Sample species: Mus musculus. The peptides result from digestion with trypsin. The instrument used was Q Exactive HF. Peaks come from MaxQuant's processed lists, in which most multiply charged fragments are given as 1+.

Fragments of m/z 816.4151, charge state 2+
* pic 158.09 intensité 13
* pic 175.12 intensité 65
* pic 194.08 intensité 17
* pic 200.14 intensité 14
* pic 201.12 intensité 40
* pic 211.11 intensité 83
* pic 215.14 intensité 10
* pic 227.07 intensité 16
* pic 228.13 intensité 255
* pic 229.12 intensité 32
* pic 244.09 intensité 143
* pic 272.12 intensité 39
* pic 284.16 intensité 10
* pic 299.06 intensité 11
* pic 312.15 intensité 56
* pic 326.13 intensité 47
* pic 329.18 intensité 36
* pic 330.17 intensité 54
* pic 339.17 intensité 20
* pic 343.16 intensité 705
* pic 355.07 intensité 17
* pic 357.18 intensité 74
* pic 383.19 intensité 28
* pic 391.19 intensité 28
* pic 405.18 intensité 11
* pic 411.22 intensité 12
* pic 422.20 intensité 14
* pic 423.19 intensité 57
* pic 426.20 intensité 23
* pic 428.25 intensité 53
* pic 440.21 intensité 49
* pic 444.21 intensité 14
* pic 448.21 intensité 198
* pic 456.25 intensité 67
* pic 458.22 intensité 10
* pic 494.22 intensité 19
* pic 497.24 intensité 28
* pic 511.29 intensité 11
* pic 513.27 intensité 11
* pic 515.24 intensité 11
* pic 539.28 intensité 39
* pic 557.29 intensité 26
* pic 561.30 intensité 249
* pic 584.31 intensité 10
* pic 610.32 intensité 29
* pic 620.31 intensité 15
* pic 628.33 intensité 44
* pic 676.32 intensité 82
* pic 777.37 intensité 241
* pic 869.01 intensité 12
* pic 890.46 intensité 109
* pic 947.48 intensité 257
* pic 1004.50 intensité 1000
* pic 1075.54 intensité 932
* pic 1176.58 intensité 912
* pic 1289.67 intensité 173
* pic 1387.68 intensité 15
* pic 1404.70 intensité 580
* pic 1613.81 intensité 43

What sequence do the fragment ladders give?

In neutral form, the 2+ precursor at m/z 816.4151 has a mass of 1630.816 Da.

y-ion ladder, read starting at the C-terminus, from H2O plus a proton (19.018):
y1 175.12: +156.10 = R
y3 391.19: +216.07 = possibly D + T, or E + S
y4 448.21: +57.02 = G
y5 561.30: +113.09 = L/I
y6 676.32: +115.02 = D
y7 777.37: +101.05 = T
y8 890.46: +113.09 = L/I
y9 947.48: +57.02 = G
y10 1004.50: +57.02 = G
y11 1075.54: +71.04 = A
y12 1176.58: +101.04 = T
y13 1289.67: +113.09 = L/I
y14 1404.70: +115.03 = D
From the last y ion up to MH+: 227.12 = possibly A + R, or L/I + N, or Q + V

Start at 1.007 (a proton) and follow the b series from the N-terminus:
b2 228.13: +227.12 = possibly A + R, or L/I + N, or Q + V
b3 343.16: +115.03 = D
b4 456.25: +113.09 = L/I
b5 557.29: +101.04 = T
b6 628.33: +71.04 = A

Result: [gap 227.12]DLTAGGLTDLG[gap 216.07]R, incomplete where a mass is shown. L stands for leucine or isoleucine, which have the same mass.

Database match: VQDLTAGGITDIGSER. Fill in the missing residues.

227.12 Da is VQ, whose residues add up to 227.127.
216.07 Da is SE, whose residues add up to 216.075.
Whole peptide: calculated 1630.816 Da, measured 1630.816.

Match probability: 99%
Identified fragments: y1-NH3 158.09, y1 175.12, a2 200.14, int(DL-CO) 201.12, b2-NH3 211.11, int(LT) 215.14, b2 228.13, int(DL) 229.12, int(QD) 244.09, int(DLT-H2O) 312.15, b3-NH3 326.13, int(GGIT) 329.18, int(DLT) 330.17, b3 343.16, int(QDL) 357.18, y3 391.19, a4 428.25, y4 448.21, b4 456.25, int(QDLT) 458.22, b5-H2O 539.28, b5 557.29, y5 561.30, b6-H2O 610.32, b6 628.33, y6 676.32, y7 777.37, y8 890.46, y9 947.48, y10 1004.50, y11 1075.54, y12 1176.58, y13 1289.67, y14-NH3 1387.68, y14 1404.70